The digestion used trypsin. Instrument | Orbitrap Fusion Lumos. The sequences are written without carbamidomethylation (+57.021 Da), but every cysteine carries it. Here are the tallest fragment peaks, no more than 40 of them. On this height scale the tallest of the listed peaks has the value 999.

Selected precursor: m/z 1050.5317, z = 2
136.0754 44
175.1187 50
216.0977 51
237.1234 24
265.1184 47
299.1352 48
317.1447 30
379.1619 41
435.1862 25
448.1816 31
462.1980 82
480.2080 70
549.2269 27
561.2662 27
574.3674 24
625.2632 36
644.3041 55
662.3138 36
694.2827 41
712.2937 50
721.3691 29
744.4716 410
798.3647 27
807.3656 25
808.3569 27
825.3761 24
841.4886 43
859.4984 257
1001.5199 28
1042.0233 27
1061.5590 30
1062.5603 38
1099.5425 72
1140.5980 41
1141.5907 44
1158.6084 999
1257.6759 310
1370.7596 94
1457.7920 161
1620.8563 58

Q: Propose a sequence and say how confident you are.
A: YTNTYSIVPSDN[+0.9840]AVATVKR
Probability: 99%
Not ruled out: none in contention

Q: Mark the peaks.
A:
1158.6084 → y11
744.4716 → y7
1257.6759 → y12
859.4984 → y8
1457.7920 → y14
1370.7596 → y13
462.1980 → b4-H2O
480.2080 → b4
1620.8563 → y15
216.0977 → int. TN
175.1187 → y1
712.2937 → b6-H2O
299.1352 → int. TNT-H2O
265.1184 → b2
1141.5907 → y11-NH3
136.0754 → imm. Y
841.4886 → y8-H2O
379.1619 → b3
1140.5980 → y11-H2O
1062.5603 → y10 M+1
625.2632 → b5-H2O
317.1447 → int. TNT
1061.5590 → y10
1042.0233 → prec-NH3 2+
237.1234 → a2
574.3674 → y5
825.3761 → b7-H2O